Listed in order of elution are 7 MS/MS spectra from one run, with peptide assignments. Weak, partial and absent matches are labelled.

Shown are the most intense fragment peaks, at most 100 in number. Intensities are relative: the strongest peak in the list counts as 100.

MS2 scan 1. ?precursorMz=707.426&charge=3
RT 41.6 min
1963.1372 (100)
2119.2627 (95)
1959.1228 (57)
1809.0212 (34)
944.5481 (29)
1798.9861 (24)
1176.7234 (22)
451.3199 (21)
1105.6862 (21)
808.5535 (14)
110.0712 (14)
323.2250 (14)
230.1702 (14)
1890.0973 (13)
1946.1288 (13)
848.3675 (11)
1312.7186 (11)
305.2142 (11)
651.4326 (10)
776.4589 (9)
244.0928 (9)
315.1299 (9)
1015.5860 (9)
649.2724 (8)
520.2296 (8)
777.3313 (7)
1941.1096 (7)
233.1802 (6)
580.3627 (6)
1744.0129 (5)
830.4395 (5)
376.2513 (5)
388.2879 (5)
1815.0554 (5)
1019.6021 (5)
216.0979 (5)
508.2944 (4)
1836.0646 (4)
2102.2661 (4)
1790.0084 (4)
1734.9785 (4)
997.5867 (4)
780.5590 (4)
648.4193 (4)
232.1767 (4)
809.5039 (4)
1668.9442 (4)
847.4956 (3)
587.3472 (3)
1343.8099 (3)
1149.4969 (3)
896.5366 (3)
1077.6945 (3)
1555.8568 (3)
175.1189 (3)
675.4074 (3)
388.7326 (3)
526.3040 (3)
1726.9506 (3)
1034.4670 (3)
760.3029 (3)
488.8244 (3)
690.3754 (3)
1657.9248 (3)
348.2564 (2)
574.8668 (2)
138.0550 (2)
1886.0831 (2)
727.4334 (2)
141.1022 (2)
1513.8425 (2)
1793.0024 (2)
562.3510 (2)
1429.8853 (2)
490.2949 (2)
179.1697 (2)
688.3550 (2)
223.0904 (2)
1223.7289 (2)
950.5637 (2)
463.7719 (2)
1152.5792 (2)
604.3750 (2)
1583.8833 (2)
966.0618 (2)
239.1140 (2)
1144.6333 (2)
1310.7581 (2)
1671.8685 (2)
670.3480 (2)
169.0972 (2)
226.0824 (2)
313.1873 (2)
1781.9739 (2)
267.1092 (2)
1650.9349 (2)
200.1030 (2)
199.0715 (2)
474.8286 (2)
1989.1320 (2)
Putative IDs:
#1 (+304.21)-AK(+304.21)PAEAPATAH(+15.99)K(+304.21), 0.90
Elemental formula: C76[13C]21H161N19[15N]6O26; Explained intensity: 25%; Source protein: Dihydrolipoyllysine-residue succinyltransferase component of 2-oxoglutarate dehydrogenase complex, mitochondrial (Dlst, A0ABK0M337); Order taken from the database: P3-A4
Explained peaks: [(110.0712, "immonium H"), (305.2142, "whole tag"), (348.2564, "a1+"), (376.2513, "b1+"), (388.7326, "y4++"), (451.3199, "y1+"), (463.7719, "y6-H2O++"), (488.8244, "b4++"), (508.2944, "y7++"), (587.3472, "y2-NH3+"), (604.3750, "y2+"), (675.4074, "y3+"), (776.4589, "y4+"), (780.5590, "a2+"), (808.5535, "b2+"), (847.4956, "y5+"), (944.5481, "y6+"), (1015.5860, "y7+"), (1077.6945, "a5+"), (1105.6862, "b5+"), (1144.6333, "y8+"), (1176.7234, "b6+"), (1312.7186, "y10+")]

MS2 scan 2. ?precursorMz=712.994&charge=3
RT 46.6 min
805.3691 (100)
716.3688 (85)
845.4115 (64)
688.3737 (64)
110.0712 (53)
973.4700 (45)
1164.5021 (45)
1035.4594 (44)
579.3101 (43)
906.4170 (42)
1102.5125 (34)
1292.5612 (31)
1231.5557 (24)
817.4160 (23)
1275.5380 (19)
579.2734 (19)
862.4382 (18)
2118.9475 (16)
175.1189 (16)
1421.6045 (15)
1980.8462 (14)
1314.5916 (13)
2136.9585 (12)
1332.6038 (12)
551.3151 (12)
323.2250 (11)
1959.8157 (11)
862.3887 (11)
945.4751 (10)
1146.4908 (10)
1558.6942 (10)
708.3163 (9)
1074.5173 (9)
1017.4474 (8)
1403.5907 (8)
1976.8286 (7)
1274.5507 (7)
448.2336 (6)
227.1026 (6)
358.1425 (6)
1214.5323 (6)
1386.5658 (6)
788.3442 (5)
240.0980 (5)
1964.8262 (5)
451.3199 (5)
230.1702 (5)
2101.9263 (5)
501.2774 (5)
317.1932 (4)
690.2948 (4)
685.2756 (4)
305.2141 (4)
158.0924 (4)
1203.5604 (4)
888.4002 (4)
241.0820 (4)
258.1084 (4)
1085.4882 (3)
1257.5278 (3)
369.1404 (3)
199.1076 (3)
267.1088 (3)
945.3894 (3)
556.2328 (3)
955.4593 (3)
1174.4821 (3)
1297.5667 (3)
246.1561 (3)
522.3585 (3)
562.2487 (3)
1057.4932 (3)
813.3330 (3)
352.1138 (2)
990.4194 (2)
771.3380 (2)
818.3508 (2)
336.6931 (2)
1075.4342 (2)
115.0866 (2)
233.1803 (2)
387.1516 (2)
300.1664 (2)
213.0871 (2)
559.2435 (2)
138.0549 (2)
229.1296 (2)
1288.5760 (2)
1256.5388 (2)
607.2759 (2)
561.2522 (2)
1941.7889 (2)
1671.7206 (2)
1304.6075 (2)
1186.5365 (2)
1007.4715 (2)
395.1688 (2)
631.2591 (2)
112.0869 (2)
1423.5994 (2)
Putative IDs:
#1 (+304.21)-Q(-17.03)YHEQEETPEMMAAR, 0.75
Explained peaks: [(110.0712, "immonium H"), (112.0869, "immonium R-NH3"), (158.0924, "y1-NH3+"), (175.1189, "y1+"), (199.1076, "int(TP)"), (227.1026, "int(PE)"), (229.1296, "y2-NH3+"), (240.0980, "int(EQ-H2O)"), (246.1561, "y2+"), (258.1084, "int(EQ)"), (267.1088, "int(HE)"), (300.1664, "y3-NH3+"), (305.2141, "whole tag"), (317.1932, "y3+"), (358.1425, "int(PEM)"), (369.1404, "int(EQE-H2O)"), (387.1516, "int(EQE)"), (395.1688, "int(HEQ)"), (448.2336, "y4+"), (551.3151, "a2+"), (562.2487, "y5-NH3+"), (579.2734, "y5+"), (579.3101, "b2+"), (607.2759, "b7-H2O++"), (631.2591, "int(PEMMAA)"), (688.3737, "a3+"), (708.3163, "y6+"), (716.3688, "b3+"), (771.3380, "b10-NH3++"), (788.3442, "y7-NH3+"), (805.3691, "y7+"), (817.4160, "a4+"), (845.4115, "b4+"), (888.4002, "y8-H2O+"), (906.4170, "y8+"), (945.4751, "a5+"), (955.4593, "b5-H2O+"), (973.4700, "b5+"), (1017.4474, "y9-H2O+"), (1035.4594, "y9+"), (1074.5173, "a6+"), (1085.4882, "b6-NH3+"), (1102.5125, "b6+"), (1146.4908, "y10-H2O+"), (1164.5021, "y10+"), (1203.5604, "a7+"), (1214.5323, "b7-NH3+"), (1231.5557, "b7+"), (1274.5507, "y11-H2O+"), (1275.5380, "y11-NH3+"), (1292.5612, "y11+"), (1304.6075, "a8+"), (1314.5916, "b8-H2O+"), (1332.6038, "b8+"), (1403.5907, "y12-H2O+"), (1421.6045, "y12+"), (1558.6942, "b10+"), (1671.7206, "b11-H2O+"), (2136.9585, "prec+")]

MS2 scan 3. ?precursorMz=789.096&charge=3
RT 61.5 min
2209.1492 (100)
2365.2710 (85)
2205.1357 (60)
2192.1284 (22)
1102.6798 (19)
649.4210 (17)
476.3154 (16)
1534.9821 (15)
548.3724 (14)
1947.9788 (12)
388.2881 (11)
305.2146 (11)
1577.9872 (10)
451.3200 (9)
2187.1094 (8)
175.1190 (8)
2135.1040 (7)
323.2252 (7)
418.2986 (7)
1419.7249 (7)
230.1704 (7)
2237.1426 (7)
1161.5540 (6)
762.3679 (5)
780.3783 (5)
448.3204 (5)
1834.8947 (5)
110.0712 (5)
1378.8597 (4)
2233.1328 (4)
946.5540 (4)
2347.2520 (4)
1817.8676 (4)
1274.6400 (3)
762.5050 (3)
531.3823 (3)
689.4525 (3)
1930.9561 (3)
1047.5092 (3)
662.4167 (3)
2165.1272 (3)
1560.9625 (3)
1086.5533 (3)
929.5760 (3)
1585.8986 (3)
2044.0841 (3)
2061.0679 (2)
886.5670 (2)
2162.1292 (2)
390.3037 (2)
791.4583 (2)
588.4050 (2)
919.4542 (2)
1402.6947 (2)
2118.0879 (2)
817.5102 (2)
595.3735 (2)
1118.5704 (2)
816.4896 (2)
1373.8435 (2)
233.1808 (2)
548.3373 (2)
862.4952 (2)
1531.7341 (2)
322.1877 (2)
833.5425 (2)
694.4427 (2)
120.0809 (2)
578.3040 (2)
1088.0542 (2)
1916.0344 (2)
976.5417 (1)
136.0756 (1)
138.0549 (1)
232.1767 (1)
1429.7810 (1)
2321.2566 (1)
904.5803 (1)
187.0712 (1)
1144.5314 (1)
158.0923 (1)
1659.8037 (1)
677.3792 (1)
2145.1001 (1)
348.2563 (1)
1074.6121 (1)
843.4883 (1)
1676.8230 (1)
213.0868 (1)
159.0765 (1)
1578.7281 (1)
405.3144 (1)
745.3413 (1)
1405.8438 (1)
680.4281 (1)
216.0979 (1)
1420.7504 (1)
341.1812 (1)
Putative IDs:
#1 (+304.21)-IIGTQEQLNQRW(+15.99)QQFR, 0.90
Elemental formula: C98[13C]7H166N30[15N]2O30; Explained intensity: 31%; Source protein: Spectrin beta chain, non-erythrocytic 2 (Sptbn2, Q9QWN8); Order taken from the database: L8-R11
Explained peaks: [(120.0809, "immonium F"), (158.0923, "y1-NH3+"), (175.1190, "y1+"), (305.2146, "whole tag"), (322.1877, "y2+"), (390.3037, "a1+"), (418.2986, "b1+"), (531.3823, "b2+"), (578.3040, "y4+"), (588.4050, "b3+"), (689.4525, "b4+"), (780.3783, "y5+"), (817.5102, "b5+"), (919.4542, "y6-NH3+"), (946.5540, "b6+"), (1047.5092, "y7-NH3+"), (1074.6121, "b7+"), (1161.5540, "y8-NH3+"), (1274.6400, "y9-NH3+"), (1402.6947, "y10-NH3+"), (1419.7249, "y10+"), (1531.7341, "y11-NH3+"), (1585.8986, "b11+"), (1659.8037, "y12-NH3+"), (1676.8230, "y12+"), (1817.8676, "y14-NH3+"), (1834.8947, "y14+"), (1916.0344, "b13+"), (1930.9561, "y15-NH3+"), (1947.9788, "y15+"), (2044.0841, "b14+"), (2365.2710, "prec+")]

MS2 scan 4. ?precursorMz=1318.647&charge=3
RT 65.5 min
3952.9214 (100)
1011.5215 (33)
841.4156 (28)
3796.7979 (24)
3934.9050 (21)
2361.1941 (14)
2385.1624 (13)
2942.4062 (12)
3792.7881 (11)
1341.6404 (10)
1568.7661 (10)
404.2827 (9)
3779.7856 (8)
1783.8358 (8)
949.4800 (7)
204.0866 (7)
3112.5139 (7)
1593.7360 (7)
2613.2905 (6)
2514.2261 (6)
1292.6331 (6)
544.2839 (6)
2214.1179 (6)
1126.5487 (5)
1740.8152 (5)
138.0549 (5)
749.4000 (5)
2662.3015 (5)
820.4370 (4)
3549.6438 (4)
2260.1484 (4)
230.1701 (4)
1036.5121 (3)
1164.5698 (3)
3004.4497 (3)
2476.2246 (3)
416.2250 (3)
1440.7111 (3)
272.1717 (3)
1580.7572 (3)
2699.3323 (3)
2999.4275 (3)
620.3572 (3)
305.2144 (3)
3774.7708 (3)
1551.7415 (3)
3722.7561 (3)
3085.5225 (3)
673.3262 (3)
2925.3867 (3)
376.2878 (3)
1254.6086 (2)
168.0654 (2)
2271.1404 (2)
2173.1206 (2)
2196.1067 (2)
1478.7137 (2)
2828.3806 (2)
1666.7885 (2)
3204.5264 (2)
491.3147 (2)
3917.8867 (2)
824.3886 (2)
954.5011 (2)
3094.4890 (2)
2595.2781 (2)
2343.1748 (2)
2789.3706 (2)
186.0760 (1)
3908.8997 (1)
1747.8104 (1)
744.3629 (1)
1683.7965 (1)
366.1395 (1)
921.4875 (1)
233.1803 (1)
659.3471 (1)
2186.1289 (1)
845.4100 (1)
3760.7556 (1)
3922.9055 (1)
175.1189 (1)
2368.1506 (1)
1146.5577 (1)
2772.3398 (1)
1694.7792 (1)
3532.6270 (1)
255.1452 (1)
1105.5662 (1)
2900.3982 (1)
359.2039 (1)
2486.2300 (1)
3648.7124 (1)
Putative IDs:
#1 (+304.21)-VSEEAESQQWDTSK(+304.21)GDQVSQN(+0.98)GLPAEQGSPR, 0.99
Elemental formula: C153[13C]14H263N43[15N]4O63; Explained intensity: 50%; Order taken from the database: none
Explained peaks: [(175.1189, "y1+"), (255.1452, "y2-NH3+"), (272.1717, "y2+"), (305.2144, "whole tag"), (359.2039, "y3+"), (376.2878, "a1+"), (404.2827, "b1+"), (416.2250, "y4+"), (491.3147, "b2+"), (544.2839, "y5+"), (620.3572, "b3+"), (673.3262, "y6+"), (744.3629, "y7+"), (749.4000, "b4+"), (820.4370, "b5+"), (824.3886, "y8-NH3+"), (841.4156, "y8+"), (921.4875, "a6+"), (949.4800, "b6+"), (954.5011, "y9+"), (1011.5215, "y10+"), (1036.5121, "b7+"), (1126.5487, "y11+"), (1146.5577, "b8-H2O+"), (1164.5698, "b8+"), (1254.6086, "y12+"), (1292.6331, "b9+"), (1341.6404, "y13+"), (1440.7111, "y14+"), (1478.7137, "b10+"), (1551.7415, "y15-NH3+"), (1568.7661, "y15+"), (1593.7360, "b11+"), (1666.7885, "a12+"), (1683.7965, "y16+"), (1694.7792, "b12+"), (1740.8152, "y17+"), (2173.1206, "y18+"), (2186.1289, "a14+"), (2196.1067, "b14-H2O+"), (2214.1179, "b14+"), (2260.1484, "y19+"), (2271.1404, "b15+"), (2343.1748, "y20-H2O+"), (2361.1941, "y20+"), (2368.1506, "b16-H2O+"), (2476.2246, "y21+"), (2486.2300, "a17+"), (2514.2261, "b17+"), (2595.2781, "b18-H2O+"), (2613.2905, "b18+"), (2662.3015, "y22+"), (2772.3398, "y23-H2O+"), (2828.3806, "b20+"), (2900.3982, "y24-H2O+"), (2925.3867, "b21-H2O+"), (3532.6270, "y30-H2O+"), (3779.7856, "b30+")]

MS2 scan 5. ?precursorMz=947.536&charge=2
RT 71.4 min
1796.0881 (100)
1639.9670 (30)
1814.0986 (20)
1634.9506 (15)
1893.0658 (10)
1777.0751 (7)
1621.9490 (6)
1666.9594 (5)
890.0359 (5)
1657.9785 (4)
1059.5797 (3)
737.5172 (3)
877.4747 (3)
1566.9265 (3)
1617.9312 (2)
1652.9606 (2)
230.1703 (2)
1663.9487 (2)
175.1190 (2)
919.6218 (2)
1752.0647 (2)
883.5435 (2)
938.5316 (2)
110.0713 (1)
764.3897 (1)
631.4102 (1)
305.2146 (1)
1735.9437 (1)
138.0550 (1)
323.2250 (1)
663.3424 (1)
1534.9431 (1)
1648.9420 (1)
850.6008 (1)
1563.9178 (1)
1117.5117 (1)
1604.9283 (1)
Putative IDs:
#1 (+304.21)-K(+304.21)LS(+79.97)LTSSLNSR, 0.90
Elemental formula: C66[13C]14H143N18[15N]4O27P; Explained intensity: 8%; Order taken from the database: S6-S10
Explained peaks: [(175.1190, "y1+"), (305.2146, "whole tag"), (663.3424, "y6+"), (737.5172, "b1+"), (764.3897, "y7+"), (850.6008, "b2+"), (877.4747, "y8+"), (919.6218, "b3-H3PO4+"), (938.5316, "prec-H2O++"), (1059.5797, "y10-H3PO4+"), (1534.9431, "b9-H3PO4+")]

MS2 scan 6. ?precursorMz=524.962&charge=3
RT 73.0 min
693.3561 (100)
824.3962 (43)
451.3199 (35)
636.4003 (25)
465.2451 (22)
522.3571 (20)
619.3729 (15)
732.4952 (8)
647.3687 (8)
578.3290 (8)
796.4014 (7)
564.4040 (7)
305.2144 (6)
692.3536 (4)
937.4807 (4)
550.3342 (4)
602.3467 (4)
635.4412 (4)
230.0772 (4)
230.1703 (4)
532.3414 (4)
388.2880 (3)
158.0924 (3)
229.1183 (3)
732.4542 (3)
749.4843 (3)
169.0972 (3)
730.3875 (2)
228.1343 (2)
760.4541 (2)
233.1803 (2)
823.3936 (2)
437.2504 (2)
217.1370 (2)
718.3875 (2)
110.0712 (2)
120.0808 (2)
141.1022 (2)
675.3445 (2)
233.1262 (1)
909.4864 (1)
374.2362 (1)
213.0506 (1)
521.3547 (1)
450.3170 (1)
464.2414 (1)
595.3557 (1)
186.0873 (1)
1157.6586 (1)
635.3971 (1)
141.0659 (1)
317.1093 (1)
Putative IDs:
#1 (+304.21)-C(+57.02)IDMLNAK(+304.21), 0.99
Elemental formula: C55[13C]14H119N13[15N]4O19S2; Explained intensity: 79%; Source protein: Alpha-soluble NSF attachment protein (Napa, P54921); Order taken from the database: none
Explained peaks: [(158.0924, "int(NA-CO)"), (186.0873, "int(NA)"), (228.1343, "int(LN)"), (229.1183, "int(ID)"), (305.2144, "whole tag"), (437.2504, "a1+"), (451.3199, "y1+"), (465.2451, "b1+"), (522.3571, "y2+"), (550.3342, "a2+"), (578.3290, "b2+"), (619.3729, "y3-NH3+"), (636.4003, "y3+"), (675.3445, "b3-H2O+"), (693.3561, "b3+"), (732.4542, "y4-NH3+"), (749.4843, "y4+"), (796.4014, "a4+"), (824.3962, "b4+"), (909.4864, "a5+"), (937.4807, "b5+")]

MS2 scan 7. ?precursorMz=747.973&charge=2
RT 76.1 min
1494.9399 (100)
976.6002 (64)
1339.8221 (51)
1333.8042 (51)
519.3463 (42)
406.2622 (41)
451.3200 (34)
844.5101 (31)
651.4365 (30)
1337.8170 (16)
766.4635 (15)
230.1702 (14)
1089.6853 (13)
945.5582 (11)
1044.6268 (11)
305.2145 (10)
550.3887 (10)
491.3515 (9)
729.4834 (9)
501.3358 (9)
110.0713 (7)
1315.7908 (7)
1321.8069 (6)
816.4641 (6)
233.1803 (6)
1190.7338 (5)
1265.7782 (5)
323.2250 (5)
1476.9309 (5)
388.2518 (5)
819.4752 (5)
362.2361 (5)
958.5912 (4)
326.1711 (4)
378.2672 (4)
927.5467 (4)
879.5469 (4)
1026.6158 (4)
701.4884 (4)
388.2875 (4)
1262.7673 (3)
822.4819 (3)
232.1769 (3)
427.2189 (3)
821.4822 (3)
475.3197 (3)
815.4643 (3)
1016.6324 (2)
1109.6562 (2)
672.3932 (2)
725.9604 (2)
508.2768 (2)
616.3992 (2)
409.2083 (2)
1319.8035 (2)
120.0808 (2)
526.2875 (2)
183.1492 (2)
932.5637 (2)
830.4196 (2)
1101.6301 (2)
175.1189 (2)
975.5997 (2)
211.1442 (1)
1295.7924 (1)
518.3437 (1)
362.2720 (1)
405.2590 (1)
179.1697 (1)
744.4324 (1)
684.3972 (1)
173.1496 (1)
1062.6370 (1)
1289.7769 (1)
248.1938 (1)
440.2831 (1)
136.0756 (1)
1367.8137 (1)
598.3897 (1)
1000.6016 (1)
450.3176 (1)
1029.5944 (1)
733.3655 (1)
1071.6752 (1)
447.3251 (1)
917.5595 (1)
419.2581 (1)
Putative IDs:
#1 (+304.21)-TLPLDTVK(+304.21), 0.99
Elemental formula: C56[13C]14H121N11[15N]4O19; Explained intensity: 64%; Source protein: Microtubule-associated protein 2 (Map2, P15146); Order taken from the database: none
Explained peaks: [(183.1492, "int(LP-CO)"), (211.1442, "int(LP)"), (305.2145, "whole tag"), (326.1711, "int(PLD)"), (378.2672, "a1+"), (406.2622, "b1+"), (427.2189, "int(PLDT)"), (451.3200, "y1+"), (491.3515, "a2+"), (501.3358, "b2-H2O+"), (519.3463, "b2+"), (526.2875, "int(PLDTV)"), (550.3887, "y2+"), (598.3897, "b3-H2O+"), (616.3992, "b3+"), (651.4365, "y3+"), (701.4884, "a4+"), (729.4834, "b4+"), (766.4635, "y4+"), (844.5101, "b5+"), (879.5469, "y5+"), (917.5595, "a6+"), (927.5467, "b6-H2O+"), (945.5582, "b6+"), (958.5912, "y6-H2O+"), (976.6002, "y6+"), (1016.6324, "a7+"), (1026.6158, "b7-H2O+"), (1044.6268, "b7+"), (1071.6752, "y7-H2O+"), (1089.6853, "y7+"), (1494.9399, "prec+")]

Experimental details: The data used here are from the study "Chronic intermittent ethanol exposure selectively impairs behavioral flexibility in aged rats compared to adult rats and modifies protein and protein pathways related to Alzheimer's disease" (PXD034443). Organism: Rattus norvegicus. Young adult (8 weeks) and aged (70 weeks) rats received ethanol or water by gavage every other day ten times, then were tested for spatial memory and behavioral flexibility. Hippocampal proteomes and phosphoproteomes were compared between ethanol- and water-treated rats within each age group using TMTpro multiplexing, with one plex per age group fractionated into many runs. Conditions of this sample: material: hippocampus; time: young adult (8 weeks old at start); tmt mix: ethanol gavage and water gavage rats; fraction: 9. The proteins underwent trypsin digestion. Data acquired on Q Exactive HF.